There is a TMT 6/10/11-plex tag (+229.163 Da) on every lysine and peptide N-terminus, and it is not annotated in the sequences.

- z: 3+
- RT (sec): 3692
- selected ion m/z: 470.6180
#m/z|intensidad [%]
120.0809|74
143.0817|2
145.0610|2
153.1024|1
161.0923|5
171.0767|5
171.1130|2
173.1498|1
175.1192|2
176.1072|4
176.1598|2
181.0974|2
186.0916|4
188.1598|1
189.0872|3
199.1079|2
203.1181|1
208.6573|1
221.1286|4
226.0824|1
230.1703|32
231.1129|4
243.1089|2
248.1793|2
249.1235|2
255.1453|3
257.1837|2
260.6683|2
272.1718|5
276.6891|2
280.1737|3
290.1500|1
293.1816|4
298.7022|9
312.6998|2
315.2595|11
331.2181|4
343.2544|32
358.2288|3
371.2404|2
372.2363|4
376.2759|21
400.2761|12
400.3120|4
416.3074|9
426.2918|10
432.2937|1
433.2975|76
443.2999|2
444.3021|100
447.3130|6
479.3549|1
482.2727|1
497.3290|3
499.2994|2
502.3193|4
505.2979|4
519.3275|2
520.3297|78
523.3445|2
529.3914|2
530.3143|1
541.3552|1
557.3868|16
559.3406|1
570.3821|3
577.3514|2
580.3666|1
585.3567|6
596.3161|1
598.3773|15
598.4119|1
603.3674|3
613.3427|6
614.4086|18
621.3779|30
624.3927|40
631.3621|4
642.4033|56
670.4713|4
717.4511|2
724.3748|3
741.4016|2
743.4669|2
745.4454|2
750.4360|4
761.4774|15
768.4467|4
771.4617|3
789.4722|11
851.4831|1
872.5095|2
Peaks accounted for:
m/z 376.2759: y1
m/z 433.2975: y2
m/z 520.3297: y3
m/z 260.6683: y3++
m/z 621.3779: y4
m/z 768.4467: y5
m/z 343.2544: b1
m/z 444.3021: b2
m/z 541.3552: b3
m/z 642.4033: b4
m/z 789.4722: b5
m/z 502.3193: y3-H2O
m/z 603.3674: y4-H2O
m/z 750.4360: y5-H2O
m/z 851.4831: y6-H2O
m/z 426.2918: b2-H2O
m/z 523.3445: b3-H2O
m/z 624.3927: b4-H2O
m/z 771.4617: b5-H2O
m/z 872.5095: b6-H2O
m/z 315.2595: a1
m/z 416.3074: a2
m/z 614.4086: a4
m/z 761.4774: a5
m/z 145.0610: internal SG
m/z 161.0923: internal TS-CO
m/z 171.0767: internal TS-H2O
m/z 171.1130: internal TP-CO
m/z 181.0974: internal TP-H2O
m/z 189.0872: internal TS
m/z 199.1079: internal TP
m/z 221.1286: internal TF-CO
m/z 231.1129: internal TF-H2O
m/z 249.1235: internal TF
m/z 120.0809: Imm-F
m/z 230.1703: tag ion
Leading candidate: LTPTFTSGK
Confidence: 0.99
Modified residues: only the fixed ones
Formula: C59[13C]8H110N12[15N]2O18
Intensity explained: 79%
Cleavages seen: 8 of 8
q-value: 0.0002

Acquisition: The biological source of the sample is Drosophila melanogaster. Sample conditions: run type: fraction series; strain: w1118; material: thorax (skeletal muscle), male; mixed conditions: age 1 week and 8 weeks; fraction: 9. Proteins were proteolysed with trypsin. Spectra from Orbitrap Fusion, fragmentation method HCD.